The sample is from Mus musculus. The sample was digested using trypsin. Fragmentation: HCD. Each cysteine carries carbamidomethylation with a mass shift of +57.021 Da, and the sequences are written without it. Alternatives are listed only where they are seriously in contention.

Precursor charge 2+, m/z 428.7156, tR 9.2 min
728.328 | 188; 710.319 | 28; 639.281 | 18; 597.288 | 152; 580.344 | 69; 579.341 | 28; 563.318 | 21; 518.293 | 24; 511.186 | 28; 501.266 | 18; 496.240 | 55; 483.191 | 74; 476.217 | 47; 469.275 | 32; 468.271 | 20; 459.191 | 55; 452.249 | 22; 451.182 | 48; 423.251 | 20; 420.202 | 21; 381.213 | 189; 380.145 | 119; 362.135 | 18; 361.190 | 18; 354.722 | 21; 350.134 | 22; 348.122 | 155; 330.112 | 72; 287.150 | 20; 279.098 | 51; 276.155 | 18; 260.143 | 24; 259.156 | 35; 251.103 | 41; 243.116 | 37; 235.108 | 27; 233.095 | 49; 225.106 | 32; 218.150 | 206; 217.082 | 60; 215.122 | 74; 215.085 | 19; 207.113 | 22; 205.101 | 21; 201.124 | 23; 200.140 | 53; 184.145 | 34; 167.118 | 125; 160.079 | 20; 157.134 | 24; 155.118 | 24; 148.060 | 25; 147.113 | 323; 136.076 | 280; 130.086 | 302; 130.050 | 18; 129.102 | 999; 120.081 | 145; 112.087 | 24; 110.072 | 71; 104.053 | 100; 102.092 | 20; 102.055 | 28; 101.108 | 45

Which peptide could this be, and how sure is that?
  KMTDYAK [99%]

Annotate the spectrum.
| m/z | ion |
|---|---|
| 101.108 | a(1) |
| 104.053 | imm. M |
| 129.102 | y(1)-18 |
| 130.086 | y(1)-17 |
| 136.076 | imm. Y |
| 147.113 | y(1) |
| 200.140 | y(2)-18 |
| 201.124 | y(2)-17 |
| 205.101 | internal MT-28 |
| 207.113 | internal YA-28 |
| 215.085 | internal MT-18 |
| 217.082 | internal TD |
| 218.150 | y(2) |
| 233.095 | internal MT |
| 235.108 | internal YA |
| 243.116 | b(2)-17 |
| 251.103 | internal DY-28 |
| 260.143 | b(2) |
| 279.098 | internal DY |
| 330.112 | internal MTD-18 |
| 348.122 | internal MTD |
| 350.134 | internal DYA |
| 361.190 | b(3) |
| 362.135 | internal TDY-18 |
| 380.145 | internal TDY |
| 381.213 | y(3) |
| 420.202 | p-17^2+ |
| 451.182 | internal TDYA |
| 459.191 | b(4)-17 |
| 476.217 | b(4) |
| 496.240 | y(4) |
| 511.186 | internal MTDY |
| 597.288 | y(5) |
| 639.281 | b(5) |
| 710.319 | b(6) |
| 728.328 | y(6) |

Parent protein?
26S proteasome non-ATPase regulatory subunit 8 (Psmd8, Q9CX56), residues 301 to 307.

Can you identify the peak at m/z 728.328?
The peak at m/z 728.328 is assigned to y(6), which represents the last 6 residues (MTDYAK), charge 1+.

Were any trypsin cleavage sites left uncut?
Yes, 1; the enzyme did not cut after K1.